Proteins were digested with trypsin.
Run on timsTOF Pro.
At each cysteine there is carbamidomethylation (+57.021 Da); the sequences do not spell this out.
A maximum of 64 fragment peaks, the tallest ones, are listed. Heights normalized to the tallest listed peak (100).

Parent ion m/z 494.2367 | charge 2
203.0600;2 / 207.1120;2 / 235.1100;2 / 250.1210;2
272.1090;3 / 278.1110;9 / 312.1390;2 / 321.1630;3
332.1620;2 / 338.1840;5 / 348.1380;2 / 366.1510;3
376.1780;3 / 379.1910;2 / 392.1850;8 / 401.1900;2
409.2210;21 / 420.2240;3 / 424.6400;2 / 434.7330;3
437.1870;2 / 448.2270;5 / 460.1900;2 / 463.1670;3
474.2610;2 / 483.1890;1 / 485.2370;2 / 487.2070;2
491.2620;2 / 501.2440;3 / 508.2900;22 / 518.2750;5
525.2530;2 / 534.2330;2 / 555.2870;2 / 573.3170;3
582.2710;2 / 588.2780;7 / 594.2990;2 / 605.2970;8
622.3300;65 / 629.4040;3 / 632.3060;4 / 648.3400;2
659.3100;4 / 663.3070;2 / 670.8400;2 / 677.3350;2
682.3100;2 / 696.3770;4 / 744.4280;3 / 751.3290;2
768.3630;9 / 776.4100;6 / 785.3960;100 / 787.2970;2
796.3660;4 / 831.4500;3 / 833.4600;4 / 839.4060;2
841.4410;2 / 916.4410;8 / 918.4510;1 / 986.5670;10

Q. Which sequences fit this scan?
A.
1. AMYNVAYR	almost certain, 99%

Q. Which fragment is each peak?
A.
207.1120	internal-AY-CO
235.1100	internal-AY
338.1840	y2
348.1380	b3-H2O
366.1510	b3
409.2210	y3
463.1670	b4-NH3
485.2370	prec-H2O 2+
491.2620	y4-NH3
508.2900	y4
622.3300	y5
768.3630	y6-NH3
785.3960	y6
916.4410	y7

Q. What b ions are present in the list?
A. b3.